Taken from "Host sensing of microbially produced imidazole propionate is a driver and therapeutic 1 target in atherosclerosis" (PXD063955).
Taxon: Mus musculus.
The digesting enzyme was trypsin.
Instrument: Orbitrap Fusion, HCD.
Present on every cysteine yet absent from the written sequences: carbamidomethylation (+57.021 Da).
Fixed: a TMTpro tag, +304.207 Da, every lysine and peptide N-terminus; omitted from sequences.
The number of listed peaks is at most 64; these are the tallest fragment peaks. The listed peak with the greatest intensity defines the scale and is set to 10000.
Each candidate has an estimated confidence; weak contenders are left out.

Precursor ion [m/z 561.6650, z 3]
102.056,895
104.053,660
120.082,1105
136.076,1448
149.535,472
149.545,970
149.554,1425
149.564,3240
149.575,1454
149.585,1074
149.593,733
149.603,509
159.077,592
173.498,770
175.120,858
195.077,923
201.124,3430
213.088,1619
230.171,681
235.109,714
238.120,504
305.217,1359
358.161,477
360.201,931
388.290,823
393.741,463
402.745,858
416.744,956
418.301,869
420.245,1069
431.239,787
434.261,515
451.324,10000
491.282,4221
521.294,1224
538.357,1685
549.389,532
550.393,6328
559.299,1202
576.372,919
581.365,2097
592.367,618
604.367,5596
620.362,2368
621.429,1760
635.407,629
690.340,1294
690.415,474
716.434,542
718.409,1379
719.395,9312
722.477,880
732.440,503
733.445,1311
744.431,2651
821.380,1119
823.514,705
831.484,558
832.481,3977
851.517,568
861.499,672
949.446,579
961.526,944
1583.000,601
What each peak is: imm(E) at 102.056 | whole tag at 305.217 | int N(deam)IE at 358.161 | b1 at 420.245 | y1 at 451.324 | b2 at 491.282 | y2 at 550.393 | a3 at 576.372 | b3 at 604.367 | y3 at 621.429 | b4 at 719.395 | y4 at 722.477 | b5 at 832.481 | y5 at 851.517 | b6 at 961.526
Match: DALN(deam)IETAVK
Match probability: 99%
PTMs: deamidation on N4; Formula: C62[13C]14H129N13[15N]4O24; Matched intensity: 48%; Bonds covered: 9 of 9; Taxon: Mus musculus; Order not fixed by the main ion series: none